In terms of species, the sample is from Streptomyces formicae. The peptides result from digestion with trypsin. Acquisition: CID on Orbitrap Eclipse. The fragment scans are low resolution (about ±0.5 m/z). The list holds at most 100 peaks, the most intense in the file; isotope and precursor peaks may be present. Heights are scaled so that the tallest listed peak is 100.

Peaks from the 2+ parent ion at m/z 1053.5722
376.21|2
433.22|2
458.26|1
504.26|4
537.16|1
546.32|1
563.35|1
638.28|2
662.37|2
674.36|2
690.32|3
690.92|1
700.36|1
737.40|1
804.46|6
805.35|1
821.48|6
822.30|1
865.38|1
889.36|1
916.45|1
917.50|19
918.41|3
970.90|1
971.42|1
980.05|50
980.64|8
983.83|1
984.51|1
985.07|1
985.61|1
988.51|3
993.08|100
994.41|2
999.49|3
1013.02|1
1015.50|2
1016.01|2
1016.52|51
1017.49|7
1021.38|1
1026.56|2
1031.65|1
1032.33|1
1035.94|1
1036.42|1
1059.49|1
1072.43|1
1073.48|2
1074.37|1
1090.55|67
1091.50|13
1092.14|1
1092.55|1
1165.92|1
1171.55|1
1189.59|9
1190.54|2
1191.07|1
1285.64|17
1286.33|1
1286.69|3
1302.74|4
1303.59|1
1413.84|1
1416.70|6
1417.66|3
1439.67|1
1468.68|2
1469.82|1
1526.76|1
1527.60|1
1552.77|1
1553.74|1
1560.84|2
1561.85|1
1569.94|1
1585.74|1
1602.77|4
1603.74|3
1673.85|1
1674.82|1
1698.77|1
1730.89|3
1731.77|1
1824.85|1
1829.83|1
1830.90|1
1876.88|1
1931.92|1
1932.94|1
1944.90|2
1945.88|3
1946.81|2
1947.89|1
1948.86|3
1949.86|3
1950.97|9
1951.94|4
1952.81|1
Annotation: 638.28 y5 | 433.22 y7 2+ | 1090.55 y9 | 1189.59 y10 | 1302.74 y11 | 1416.70 y12 | 1602.77 y13 | 1730.89 y14 | 504.26 b2 | 690.32 b3 | 804.46 b4 | 917.50 b5 | 1016.52 b6 | 1073.48 y9-NH3 | 1285.64 y11-NH3 | 999.49 b6-NH3 | 988.51 a6 | 805.35 b4 iso1 | 918.41 b5 iso1 | 1017.49 b6 iso1 | 1074.37 y9-NH3 iso1 | 1091.50 y9 iso1 | 1190.54 y10 iso1 | 1303.59 y11 iso1 | 1417.66 y12 iso1 | 1603.74 y13 iso1 | 1731.77 y14 iso1
Sequences that fit: {"(tmtpro)-AQWNLVPQQVTFSQR": 0.99}
Elemental formula: C89[13C]7H149N25[15N]2O26 | Calculated monoisotopic mass: 2105.1343 Da | Mass error: -2.1 ppm | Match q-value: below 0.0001 | Protein's organism: Streptomyces formicae | Observed mass: 2105.130 Da | Residues the ladder does not order: P7-Q8, Q9-V10, T11-R15